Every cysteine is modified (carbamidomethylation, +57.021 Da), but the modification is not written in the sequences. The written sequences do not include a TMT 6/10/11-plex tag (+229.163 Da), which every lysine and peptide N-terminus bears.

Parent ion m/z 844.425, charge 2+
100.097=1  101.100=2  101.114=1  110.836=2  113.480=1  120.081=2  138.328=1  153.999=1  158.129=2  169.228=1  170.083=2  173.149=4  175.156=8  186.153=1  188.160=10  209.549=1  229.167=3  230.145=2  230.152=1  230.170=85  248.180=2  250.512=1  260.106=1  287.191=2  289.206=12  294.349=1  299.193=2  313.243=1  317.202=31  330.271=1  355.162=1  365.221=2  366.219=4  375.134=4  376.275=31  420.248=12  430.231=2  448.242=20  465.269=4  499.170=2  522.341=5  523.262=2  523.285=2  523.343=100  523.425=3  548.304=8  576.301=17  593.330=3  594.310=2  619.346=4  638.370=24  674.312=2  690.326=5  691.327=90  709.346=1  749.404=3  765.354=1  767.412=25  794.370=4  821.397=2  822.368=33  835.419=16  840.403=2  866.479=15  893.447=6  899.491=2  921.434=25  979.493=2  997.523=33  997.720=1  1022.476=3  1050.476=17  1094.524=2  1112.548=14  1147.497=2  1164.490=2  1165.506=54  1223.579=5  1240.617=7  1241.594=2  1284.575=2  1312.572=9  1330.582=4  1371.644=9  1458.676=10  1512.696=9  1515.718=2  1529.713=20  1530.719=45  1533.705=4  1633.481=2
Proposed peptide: SMQDMVEDFK (confidence 99%)
PTMs: only the fixed ones
Intensity explained: 78%
Cleavages seen: 9 of 9
Taxon: Gallus gallus
Neutral mass: 1686.835 Da
Assignments: 376.28 (y1); 523.34 (y2); 638.37 (y3); 767.41 (y4); 866.48 (y5); 997.52 (y6); 1112.55 (y7); 1240.62 (y8); 1371.64 (y9); 317.20 (b1); 448.24 (b2); 576.30 (b3); 691.33 (b4); 822.37 (b5); 921.43 (b6); 1050.48 (b7); 1165.51 (b8); 1312.57 (b9); 749.40 (y4-H2O); 1223.58 (y8-NH3); 430.23 (b2-H2O); 1147.50 (b8-H2O); 289.21 (a1); 420.25 (a2); 548.30 (a3); 794.37 (a5); 893.45 (a6); 1022.48 (a7); 1284.58 (a9); 835.42 (parent-H2O(2+)); 260.11 (int(MQ)); 375.13 (int(MQD)); 120.08 (Imm-F); 230.17 (intact tag)

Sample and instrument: The sample analysed here came from Gallus gallus. Sample details: strain: specific-pathogen-free chicken; material: bursa of Fabricius; fraction: 8. Proteins were subjected to digestion with trypsin. Note that the data were acquired on Q Exactive Plus with HCD fragmentation.